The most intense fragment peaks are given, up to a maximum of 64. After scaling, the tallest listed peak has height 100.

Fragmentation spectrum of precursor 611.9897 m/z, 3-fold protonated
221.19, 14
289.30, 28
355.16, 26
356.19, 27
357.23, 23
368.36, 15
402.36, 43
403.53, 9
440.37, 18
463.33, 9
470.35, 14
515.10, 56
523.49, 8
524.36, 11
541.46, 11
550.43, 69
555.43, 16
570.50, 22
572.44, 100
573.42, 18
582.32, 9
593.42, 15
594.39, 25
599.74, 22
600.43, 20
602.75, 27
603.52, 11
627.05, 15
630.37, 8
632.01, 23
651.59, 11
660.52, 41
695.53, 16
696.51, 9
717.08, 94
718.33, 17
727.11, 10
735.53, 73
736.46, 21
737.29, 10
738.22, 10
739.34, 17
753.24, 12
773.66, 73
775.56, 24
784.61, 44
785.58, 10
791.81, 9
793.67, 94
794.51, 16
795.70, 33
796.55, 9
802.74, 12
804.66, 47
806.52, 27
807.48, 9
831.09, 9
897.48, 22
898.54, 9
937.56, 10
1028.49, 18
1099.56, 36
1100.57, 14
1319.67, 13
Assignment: ILNEPTASAMAYGLLNR
Confidence: near certain, 99%
Elemental formula: C80H132N22O25S; Monoisotopic mass: 1832.9455 Da; Mass error: +1.0 ppm; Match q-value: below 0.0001; Measured neutral mass: 1832.947 Da; Order not shown by the fragments: N3-E4, P5-A7, S8-A9, N16-R17
Fragment ions:
289.30 y2
368.36 y6^2+
402.36 y3
403.53 y3 13C
440.37 b9-H2O^2+
470.35 b4
515.10 b10^2+
541.46 b11-H2O^2+
550.43 b11^2+
555.43 y5-NH3
572.44 y5
573.42 y5 13C
632.01 b12^2+
651.59 b13-H2O^2+ or b6-NH3
660.52 b13^2+
717.08 b14^2+
735.53 y6
736.46 y6 13C
739.34 b7
773.66 b15^2+
795.70 y15-H2O^2+
804.66 y15^2+
806.52 y7
807.48 y7 13C
897.48 b9
898.54 b9 13C
937.56 y8
1028.49 b10
1099.56 b11
1100.57 b11 13C
1319.67 b13

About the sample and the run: Sample source (organism): Magallana gigas. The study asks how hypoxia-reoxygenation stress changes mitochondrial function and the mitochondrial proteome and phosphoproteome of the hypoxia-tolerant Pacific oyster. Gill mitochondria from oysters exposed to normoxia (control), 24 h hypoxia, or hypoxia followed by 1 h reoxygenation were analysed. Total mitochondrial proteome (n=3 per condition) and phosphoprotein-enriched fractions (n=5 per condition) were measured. Sample details: material: gill mitochondria; extract: phosphoprotein-enriched mitochondrial proteins. Digestion: trypsin. Fragment tolerance: 0.5 m/z.